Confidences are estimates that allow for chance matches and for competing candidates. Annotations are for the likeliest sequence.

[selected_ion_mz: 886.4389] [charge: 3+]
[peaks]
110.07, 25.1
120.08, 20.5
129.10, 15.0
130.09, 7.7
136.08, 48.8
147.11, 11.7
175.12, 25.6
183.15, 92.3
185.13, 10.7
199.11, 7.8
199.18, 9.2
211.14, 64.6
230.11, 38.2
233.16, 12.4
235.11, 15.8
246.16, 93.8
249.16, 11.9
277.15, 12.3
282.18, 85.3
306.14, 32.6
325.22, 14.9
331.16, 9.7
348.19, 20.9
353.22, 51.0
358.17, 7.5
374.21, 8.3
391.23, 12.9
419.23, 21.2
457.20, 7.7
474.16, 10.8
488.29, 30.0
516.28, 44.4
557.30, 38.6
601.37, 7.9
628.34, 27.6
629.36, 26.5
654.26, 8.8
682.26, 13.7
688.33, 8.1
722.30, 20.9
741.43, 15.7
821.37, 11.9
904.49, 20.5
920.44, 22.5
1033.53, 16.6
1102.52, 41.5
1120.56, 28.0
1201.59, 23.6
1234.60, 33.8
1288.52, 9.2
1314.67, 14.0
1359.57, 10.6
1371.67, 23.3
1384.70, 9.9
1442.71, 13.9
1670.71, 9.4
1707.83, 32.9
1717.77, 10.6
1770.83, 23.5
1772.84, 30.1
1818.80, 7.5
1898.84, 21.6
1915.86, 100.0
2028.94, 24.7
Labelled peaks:
| m/z | ion |
|---|---|
| 175.12 | y(1) |
| 246.16 | y(2) |
| 557.30 | y(5) |
| 628.34 | y(6) |
| 904.49 | y(8) |
| 1033.53 | y(9) |
| 1120.56 | y(10) |
| 1234.60 | y(11) |
| 1371.67 | y(12) |
| 1442.71 | y(13) |
| 1717.77 | y(15) |
| 1818.80 | y(16) |
| 1915.86 | y(17) |
| 2028.94 | y(18) |
| 211.14 | b(2) |
| 282.18 | b(3) |
| 353.22 | b(4) |
| 516.28 | b(5) |
| 629.36 | b(6) |
| 183.15 | a(2) |
| 325.22 | a(4) |
| 488.29 | a(5) |
| 601.37 | a(6) |
| 185.13 | internal-LA |
| 199.11 | internal-PT |
| 235.11 | internal-AY |
| 249.16 | internal-YI-CO |
| 277.15 | internal-YI |
| 306.14 | internal-AAY |
| 348.19 | internal-AYI |
| 419.23 | internal-LAAY |
| 474.16 | internal-PTC(cam)D |
| 682.26 | internal-PTC(cam)DAH |
| 110.07 | imm H |
| 136.08 | imm Y |
Top candidate: PLAAYIIPTC(cam)DAHNSEYIAPVDAR
Chance of being right: 99%
Molecular formula: C118H181N31O37S
Mass error: -0.3 ppm
Species: Spodoptera frugiperda
Neutral mass: 2656.295 Da
Residues whose order the peaks leave open: P1-L2, C10-D11, Y17-I18, P20-D22

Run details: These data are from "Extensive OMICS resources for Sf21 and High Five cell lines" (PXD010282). Species in the dataset: Spodoptera frugiperda and Trichoplusia ni. The sample: strain: Sf21; material: cells; extract: tryptic peptides, high pH reversed-phase prefractionated; method: MaxQuant Andromeda peak list, HCD FTMS. The proteins were cleaved with trypsin. Processing: isotope clusters collapsed and converted to charge 1; other peaks left as measured.